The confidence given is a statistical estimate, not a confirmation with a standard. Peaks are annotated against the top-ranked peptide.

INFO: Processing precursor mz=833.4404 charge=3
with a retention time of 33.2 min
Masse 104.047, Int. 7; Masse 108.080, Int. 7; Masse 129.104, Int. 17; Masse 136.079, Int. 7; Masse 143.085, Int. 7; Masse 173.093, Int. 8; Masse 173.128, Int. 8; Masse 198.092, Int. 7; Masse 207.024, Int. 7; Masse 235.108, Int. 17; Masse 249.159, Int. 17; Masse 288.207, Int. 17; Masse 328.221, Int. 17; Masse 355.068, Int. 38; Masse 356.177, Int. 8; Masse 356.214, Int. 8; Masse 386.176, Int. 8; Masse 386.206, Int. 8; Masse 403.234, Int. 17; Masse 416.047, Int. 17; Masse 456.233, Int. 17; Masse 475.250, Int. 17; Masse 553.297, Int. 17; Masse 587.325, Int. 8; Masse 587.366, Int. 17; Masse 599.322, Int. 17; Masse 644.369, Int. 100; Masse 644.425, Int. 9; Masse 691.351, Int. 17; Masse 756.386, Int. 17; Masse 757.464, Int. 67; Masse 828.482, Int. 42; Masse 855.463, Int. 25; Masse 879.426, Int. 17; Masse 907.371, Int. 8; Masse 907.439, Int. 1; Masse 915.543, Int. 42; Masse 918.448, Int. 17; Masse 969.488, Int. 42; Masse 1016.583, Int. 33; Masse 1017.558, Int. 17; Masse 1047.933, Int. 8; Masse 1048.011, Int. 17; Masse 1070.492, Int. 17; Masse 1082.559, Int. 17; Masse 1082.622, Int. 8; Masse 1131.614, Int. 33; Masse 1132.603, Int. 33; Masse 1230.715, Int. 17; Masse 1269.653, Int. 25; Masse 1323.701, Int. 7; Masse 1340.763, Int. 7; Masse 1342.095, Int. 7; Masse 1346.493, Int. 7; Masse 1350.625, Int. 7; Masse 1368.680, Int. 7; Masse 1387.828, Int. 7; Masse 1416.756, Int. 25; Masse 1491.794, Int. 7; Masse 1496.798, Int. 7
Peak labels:
288.207	y2
328.221	a3
356.214	b3
386.206	y3-17
403.234	y3
553.297	b6-18
587.366	y5
644.369	y6
757.464	y7
828.482	y8
855.463	b9
915.543	y9
969.488	b10
1016.583	y10
1131.614	y11
1416.756	y14
Candidate: IIEASGGNINIDAVDTSAIGLADLR
How sure: 0.99
Mods: none; Error: -1.2 ppm; Cleavages seen: 13 of 24; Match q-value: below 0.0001; Observed mass: 2497.299 Da; Residues whose order the peaks leave open: I1-E3, A4-I9, D12-V14, L21-A22, L24-R25

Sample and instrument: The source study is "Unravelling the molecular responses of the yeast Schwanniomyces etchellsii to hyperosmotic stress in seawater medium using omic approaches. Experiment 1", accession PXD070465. Conditions of this sample: organism: Schwanniomyces etchellsii; strain: CECT 11406; material: yeast cells. Protease for the digest: trypsin. What were the spectra measured on? TripleTOF 6600+.